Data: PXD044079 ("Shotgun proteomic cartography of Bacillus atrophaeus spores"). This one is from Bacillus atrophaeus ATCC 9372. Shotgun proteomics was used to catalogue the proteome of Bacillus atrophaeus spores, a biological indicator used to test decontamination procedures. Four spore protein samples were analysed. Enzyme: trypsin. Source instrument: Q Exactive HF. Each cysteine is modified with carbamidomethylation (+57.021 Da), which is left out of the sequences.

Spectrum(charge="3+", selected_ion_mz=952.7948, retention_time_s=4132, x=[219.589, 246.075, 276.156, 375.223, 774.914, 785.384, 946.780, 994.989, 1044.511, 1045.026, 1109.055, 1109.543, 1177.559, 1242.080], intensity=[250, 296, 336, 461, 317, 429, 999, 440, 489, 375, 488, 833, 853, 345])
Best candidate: EMLEHEVEASQTEGTRAEVVQQVEK, 0.90
Modified residues: none | Chemical formula: C118H194N34O46S | Calculated monoisotopic mass: 2855.3607 Da | Precursor error: +0.6 ppm | Intensity explained: 64% | From protein: 6-phospho-beta-glucosidase (BATR1942_17235, A0ABM5M2X5)
Matched peaks:
y2+	276.16
y3+	375.22
prec-H2O+++	946.78
y18++	994.99
y19++	1044.51
y20++	1109.06
b21++	1177.56
y22++	1242.08